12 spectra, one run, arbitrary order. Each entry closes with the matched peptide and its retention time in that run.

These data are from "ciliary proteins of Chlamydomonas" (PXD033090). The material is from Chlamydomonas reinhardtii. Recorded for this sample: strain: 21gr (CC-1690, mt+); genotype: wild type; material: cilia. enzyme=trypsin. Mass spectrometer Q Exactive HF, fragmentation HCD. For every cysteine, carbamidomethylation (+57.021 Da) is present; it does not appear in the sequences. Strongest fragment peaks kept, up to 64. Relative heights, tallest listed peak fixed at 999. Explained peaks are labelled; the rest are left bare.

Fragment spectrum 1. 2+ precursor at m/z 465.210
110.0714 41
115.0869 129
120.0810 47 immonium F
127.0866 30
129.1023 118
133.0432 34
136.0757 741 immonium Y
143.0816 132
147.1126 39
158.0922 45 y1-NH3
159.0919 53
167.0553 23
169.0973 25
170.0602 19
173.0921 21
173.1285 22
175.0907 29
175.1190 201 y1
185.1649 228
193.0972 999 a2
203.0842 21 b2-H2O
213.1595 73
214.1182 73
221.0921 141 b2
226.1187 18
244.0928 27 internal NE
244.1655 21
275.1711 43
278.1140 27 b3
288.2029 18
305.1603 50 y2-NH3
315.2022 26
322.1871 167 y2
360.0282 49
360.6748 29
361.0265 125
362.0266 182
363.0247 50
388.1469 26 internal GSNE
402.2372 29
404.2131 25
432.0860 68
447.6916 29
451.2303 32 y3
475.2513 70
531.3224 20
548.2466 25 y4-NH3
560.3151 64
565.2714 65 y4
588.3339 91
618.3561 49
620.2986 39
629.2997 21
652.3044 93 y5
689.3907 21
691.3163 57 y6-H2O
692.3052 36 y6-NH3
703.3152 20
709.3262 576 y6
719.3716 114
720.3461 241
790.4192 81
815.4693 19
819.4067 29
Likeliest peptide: GYGSNEFR [99%]
Recorded at 11.7 min

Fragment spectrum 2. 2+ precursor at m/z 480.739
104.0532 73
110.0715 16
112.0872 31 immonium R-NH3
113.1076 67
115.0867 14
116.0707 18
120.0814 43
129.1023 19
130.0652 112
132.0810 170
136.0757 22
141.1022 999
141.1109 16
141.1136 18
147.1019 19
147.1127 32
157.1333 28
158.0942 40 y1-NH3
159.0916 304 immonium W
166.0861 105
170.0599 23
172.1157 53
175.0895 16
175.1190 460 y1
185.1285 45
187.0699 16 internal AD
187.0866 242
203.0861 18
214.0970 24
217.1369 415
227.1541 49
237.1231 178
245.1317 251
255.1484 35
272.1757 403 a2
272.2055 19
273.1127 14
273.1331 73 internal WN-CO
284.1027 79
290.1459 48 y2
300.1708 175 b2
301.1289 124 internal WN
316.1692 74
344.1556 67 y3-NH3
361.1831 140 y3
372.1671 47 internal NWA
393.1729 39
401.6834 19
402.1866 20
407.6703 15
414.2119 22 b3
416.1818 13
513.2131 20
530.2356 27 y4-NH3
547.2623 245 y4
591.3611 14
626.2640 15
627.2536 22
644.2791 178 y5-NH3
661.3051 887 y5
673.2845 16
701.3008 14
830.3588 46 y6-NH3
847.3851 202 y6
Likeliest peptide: LWNWADR [99%]
Recorded at 71.8 min

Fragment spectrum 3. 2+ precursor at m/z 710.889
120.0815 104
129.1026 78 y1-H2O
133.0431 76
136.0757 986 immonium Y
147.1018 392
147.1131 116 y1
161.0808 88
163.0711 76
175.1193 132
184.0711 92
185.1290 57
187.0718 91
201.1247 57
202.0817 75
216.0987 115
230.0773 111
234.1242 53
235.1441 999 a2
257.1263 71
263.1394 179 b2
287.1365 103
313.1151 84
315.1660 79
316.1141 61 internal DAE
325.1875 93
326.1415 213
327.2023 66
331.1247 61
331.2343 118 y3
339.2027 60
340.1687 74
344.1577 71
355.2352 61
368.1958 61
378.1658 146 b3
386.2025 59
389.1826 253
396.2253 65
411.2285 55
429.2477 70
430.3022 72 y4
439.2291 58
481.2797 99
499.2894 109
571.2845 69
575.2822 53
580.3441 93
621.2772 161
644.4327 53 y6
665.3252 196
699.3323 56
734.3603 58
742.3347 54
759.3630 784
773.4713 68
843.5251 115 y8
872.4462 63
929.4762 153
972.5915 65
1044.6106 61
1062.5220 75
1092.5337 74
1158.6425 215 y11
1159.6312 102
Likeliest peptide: YVDAEAQTLVALK [99%]
Recorded at 101.1 min

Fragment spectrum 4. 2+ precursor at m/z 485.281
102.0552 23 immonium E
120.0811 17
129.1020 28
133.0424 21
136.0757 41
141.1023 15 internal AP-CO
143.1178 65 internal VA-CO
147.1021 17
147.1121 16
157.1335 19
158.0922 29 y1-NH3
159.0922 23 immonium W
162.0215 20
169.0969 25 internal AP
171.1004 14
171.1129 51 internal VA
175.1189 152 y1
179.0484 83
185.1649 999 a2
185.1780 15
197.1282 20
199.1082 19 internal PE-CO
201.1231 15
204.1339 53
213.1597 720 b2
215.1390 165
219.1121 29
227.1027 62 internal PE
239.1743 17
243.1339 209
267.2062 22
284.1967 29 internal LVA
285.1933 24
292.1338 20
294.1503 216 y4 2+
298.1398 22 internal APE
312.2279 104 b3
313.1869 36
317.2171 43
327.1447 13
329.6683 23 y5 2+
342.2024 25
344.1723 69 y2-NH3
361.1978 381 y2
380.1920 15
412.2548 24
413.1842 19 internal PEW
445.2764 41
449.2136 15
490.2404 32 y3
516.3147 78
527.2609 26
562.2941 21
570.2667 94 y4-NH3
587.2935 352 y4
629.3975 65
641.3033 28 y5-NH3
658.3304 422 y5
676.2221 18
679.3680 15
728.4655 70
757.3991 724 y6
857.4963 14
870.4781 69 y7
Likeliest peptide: VLVAPEWR [99%]
Recorded at 74.5 min

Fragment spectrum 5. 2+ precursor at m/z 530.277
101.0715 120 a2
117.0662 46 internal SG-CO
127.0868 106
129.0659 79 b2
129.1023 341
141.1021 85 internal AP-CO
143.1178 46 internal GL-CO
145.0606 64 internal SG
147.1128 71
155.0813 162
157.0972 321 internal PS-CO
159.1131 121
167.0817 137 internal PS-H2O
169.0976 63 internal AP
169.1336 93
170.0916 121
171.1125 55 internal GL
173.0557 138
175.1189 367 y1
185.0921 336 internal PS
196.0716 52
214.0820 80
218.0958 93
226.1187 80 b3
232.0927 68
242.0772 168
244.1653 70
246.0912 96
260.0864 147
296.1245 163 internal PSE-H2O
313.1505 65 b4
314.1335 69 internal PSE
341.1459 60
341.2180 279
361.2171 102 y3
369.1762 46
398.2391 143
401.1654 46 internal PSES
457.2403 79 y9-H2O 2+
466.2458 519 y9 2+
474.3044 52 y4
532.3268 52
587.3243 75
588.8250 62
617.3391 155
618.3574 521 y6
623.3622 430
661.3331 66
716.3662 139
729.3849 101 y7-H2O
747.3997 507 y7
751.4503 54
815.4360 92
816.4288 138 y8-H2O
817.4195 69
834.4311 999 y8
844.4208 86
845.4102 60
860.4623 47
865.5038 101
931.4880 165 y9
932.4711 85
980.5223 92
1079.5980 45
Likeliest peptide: GAPSESGLSVR [99%]
Recorded at 18.3 min

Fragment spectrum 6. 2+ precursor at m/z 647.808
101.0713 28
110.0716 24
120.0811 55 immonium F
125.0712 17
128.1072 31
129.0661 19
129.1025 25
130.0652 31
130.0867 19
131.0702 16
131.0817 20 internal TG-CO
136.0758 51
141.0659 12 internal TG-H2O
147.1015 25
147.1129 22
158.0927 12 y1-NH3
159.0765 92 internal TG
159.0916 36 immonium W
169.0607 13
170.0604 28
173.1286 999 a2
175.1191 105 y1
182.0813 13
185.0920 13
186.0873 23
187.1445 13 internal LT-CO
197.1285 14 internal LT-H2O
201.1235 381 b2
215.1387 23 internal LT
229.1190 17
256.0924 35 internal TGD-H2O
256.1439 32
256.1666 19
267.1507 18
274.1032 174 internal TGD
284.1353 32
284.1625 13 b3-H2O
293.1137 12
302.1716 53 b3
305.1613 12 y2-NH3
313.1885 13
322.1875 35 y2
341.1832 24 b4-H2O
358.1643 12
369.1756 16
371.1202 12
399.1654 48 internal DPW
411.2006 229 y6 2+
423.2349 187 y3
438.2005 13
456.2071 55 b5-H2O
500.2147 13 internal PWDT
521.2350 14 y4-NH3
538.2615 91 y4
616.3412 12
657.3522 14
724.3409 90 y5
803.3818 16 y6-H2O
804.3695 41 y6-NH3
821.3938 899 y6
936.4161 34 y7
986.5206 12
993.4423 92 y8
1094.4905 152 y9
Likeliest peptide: SLTGDPWDTFR [99%]
Recorded at 108.3 min

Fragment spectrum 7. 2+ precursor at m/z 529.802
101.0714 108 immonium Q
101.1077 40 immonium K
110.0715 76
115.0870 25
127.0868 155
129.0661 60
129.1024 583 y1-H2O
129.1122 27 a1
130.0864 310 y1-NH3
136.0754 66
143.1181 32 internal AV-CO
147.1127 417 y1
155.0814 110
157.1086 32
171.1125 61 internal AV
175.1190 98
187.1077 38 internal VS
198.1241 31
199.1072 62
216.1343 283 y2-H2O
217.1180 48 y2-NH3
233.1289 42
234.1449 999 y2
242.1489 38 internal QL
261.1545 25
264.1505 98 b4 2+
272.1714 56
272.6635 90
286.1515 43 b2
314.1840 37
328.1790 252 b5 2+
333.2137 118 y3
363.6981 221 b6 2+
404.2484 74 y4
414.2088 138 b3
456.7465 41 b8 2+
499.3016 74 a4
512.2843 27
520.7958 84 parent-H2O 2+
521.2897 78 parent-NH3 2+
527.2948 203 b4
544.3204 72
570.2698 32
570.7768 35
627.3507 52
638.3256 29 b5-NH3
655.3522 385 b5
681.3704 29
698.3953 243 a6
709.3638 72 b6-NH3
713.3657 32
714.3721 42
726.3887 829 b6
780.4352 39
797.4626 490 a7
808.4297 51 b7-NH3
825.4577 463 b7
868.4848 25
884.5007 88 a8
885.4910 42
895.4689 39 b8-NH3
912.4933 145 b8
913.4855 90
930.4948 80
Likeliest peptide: REQLQAVSK [99%]
Recorded at 6.0 min

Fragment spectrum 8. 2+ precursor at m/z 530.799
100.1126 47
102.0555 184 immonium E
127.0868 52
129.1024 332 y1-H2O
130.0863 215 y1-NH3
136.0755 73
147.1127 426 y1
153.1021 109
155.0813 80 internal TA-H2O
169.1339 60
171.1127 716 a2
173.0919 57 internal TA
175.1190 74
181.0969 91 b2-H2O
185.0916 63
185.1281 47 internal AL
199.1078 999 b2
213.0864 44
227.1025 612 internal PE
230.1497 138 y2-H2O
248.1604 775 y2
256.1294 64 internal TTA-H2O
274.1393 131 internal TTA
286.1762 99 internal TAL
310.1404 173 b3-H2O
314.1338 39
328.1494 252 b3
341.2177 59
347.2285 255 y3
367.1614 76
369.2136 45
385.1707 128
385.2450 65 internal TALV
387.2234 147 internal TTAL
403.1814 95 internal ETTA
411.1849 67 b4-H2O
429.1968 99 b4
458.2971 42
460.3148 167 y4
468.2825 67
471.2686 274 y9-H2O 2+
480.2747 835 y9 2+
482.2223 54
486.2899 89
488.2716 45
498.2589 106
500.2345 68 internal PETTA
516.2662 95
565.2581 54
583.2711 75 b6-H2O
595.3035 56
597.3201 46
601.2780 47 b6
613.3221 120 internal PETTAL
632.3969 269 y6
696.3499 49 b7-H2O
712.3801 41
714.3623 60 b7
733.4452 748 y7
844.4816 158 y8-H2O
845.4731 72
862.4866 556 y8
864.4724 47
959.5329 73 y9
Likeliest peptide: TPETTALVTK [99%]
Recorded at 21.3 min

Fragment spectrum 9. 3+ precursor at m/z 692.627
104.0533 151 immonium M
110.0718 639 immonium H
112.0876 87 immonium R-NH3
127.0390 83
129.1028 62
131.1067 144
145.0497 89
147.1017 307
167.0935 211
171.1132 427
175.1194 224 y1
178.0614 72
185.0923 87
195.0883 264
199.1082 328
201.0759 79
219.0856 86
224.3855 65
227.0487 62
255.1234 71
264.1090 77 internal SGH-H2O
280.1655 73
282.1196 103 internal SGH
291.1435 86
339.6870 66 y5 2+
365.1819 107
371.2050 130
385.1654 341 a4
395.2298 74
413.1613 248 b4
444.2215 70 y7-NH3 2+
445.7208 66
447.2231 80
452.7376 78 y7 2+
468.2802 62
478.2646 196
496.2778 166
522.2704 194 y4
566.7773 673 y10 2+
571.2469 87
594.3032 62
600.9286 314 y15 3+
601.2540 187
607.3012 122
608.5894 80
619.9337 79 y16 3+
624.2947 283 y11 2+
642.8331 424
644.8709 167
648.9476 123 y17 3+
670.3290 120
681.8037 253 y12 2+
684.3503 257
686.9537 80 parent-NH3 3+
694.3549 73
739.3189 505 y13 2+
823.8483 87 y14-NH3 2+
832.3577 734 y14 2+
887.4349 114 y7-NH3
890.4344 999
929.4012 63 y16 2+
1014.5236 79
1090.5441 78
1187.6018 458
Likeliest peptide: MSGHWDDDGGNPERPYSR [99%]
Recorded at 25.9 min

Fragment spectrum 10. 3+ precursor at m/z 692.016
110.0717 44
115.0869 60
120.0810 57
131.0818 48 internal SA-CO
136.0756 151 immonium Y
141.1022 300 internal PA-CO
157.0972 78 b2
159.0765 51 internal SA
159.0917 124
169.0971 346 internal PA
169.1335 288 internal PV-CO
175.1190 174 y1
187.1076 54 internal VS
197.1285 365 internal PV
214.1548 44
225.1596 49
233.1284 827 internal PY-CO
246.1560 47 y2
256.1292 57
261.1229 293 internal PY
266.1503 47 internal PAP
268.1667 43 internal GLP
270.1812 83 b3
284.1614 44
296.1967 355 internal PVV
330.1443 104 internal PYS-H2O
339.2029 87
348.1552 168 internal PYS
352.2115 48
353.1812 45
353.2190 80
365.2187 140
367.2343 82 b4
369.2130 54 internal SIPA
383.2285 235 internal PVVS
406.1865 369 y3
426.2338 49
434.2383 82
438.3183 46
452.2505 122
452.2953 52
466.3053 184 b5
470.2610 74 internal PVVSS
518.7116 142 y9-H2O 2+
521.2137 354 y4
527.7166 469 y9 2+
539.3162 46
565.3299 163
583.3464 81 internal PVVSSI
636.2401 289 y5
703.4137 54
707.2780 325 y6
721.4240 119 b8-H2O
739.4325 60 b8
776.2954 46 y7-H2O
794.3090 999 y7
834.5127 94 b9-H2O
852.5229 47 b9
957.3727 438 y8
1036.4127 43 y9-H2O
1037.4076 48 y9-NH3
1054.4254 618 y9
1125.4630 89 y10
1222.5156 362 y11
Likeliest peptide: VGLPVVSSIPAPYSADDCAR [99%]
Recorded at 114.5 min

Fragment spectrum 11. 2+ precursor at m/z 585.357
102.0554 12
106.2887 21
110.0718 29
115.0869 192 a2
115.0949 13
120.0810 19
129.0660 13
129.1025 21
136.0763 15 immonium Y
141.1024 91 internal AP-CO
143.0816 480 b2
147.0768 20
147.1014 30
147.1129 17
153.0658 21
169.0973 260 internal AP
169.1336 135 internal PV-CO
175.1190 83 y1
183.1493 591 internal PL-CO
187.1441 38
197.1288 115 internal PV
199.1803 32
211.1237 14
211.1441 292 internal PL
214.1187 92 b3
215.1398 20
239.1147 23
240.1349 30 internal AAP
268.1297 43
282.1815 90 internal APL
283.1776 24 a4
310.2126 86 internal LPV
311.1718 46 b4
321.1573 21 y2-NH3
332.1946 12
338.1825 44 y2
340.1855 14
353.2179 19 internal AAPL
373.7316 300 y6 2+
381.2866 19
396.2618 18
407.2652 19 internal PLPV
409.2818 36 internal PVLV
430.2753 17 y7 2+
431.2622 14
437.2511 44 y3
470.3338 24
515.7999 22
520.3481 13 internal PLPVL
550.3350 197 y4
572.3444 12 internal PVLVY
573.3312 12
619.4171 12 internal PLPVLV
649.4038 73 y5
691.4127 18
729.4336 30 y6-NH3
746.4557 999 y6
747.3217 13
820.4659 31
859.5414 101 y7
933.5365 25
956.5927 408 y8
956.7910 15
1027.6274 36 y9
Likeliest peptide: AAAPLPVLVYR [99%]
Recorded at 110.1 min

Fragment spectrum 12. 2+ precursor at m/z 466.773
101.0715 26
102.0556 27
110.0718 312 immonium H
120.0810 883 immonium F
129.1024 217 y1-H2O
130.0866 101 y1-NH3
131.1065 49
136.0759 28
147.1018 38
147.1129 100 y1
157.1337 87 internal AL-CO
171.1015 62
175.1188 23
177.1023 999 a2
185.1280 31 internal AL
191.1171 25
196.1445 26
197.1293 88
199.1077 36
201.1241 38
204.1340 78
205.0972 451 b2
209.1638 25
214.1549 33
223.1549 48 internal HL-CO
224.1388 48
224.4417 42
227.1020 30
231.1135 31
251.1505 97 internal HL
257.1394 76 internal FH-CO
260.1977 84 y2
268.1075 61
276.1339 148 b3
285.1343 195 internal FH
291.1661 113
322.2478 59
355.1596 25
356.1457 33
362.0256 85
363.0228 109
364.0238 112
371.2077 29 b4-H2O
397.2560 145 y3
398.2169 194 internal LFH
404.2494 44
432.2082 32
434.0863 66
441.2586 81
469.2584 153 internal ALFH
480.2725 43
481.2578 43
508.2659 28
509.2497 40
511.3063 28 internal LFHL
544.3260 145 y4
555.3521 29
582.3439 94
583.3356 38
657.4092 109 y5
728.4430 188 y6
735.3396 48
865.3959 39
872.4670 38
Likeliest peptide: GFALFHLK [99%]
Recorded at 95.6 min